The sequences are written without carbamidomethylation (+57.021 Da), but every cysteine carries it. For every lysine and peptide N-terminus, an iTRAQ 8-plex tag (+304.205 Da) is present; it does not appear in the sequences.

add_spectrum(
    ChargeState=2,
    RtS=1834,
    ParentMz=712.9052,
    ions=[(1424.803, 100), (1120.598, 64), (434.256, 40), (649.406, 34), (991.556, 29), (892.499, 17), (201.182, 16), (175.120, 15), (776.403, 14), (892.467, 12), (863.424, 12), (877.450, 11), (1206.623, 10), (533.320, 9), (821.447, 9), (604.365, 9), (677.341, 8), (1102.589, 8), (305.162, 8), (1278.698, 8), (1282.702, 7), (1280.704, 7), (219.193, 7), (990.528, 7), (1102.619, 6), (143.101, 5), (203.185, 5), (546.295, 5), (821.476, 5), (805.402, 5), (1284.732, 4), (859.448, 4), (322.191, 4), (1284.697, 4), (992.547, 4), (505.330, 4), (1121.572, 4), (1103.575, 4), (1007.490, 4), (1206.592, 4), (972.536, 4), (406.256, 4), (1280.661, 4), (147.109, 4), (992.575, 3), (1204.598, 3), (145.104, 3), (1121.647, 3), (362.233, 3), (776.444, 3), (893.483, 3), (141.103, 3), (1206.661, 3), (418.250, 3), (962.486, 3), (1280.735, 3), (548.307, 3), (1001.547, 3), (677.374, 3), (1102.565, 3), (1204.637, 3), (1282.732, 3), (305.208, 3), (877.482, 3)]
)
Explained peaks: [(175.120, "y1"), (322.191, "y2"), (649.406, "y5"), (821.447, "y7"), (892.499, "y8"), (991.556, "y9"), (434.256, "b1"), (533.320, "b2"), (604.365, "b3"), (776.403, "b5"), (877.450, "b6"), (990.528, "b7"), (305.162, "y2-NH3"), (418.250, "y3-NH3"), (859.448, "b6-H2O"), (972.536, "b7-H2O"), (406.256, "a1"), (505.330, "a2"), (1424.803, "precursor")]
Assignment: EVAGDTIIFR (secure)
Chemical formula: C57[13C]7H105N16[15N]O19 | Mass error: -1.4 ppm | Bond coverage: 8 of 9 | Measured neutral mass: 1423.796 Da | Order not shown by the fragments: G4-D5

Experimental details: Species of origin: Felis catus. Recorded for this sample: time: 7 days post-infection. The digest was prepared with trypsin. The instrument used was TripleTOF 5600.